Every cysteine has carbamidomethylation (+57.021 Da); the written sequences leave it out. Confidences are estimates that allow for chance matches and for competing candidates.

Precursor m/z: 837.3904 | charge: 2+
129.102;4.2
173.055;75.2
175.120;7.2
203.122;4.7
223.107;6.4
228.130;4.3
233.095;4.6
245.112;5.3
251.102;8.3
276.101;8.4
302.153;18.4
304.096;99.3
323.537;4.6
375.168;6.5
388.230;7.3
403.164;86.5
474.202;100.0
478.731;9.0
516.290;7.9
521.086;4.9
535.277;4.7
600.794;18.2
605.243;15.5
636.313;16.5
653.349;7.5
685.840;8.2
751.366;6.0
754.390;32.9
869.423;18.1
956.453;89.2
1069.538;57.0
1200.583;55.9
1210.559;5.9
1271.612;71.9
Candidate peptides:
  (carb)-EMVAMLSDTHQAAAR (90%)
Chemical formula: C67H112N22O24S2
Error: +0.1 ppm
Backbone bonds with an ion: 12 of 14
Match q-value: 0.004
From protein: Soluble lytic murein transglycosylase SdpA (sdpA, A0A0H3C7P1)
Location: 224-238
Organism: Caulobacter vibrioides
Precursor neutral mass: 1672.766 Da
Marked peaks: 173.055 b1, 175.120 y1, 276.101 a2, 302.153 internal-MVA, 304.096 b2, 375.168 a3, 388.230 y4, 403.164 b3, 474.202 b4, 478.731 y9^2, 516.290 y5, 535.277 y10^2, 600.794 y11^2, 605.243 b5, 636.313 y12^2, 653.349 y6, 685.840 y13^2, 751.366 y14^2, 754.390 y7, 869.423 y8, 956.453 y9, 1069.538 y10, 1200.583 y11, 1271.612 y12

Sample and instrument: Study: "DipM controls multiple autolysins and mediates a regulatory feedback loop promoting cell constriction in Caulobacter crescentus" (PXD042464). Sample origin: Caulobacter vibrioides. The study maps protein interaction partners of the cell-division regulator DipM and its autolysin targets in Caulobacter crescentus by crosslinking co-immunoprecipitation and mass spectrometry. These runs belong to the SdpA-FLAG bait experiment, in which the FLAG-tagged lytic transglycosylase SdpA is compared with an untagged SdpA control strain. The sample was digested using trypsin. MS instrument: Q Exactive Plus | fragmentation: HCD.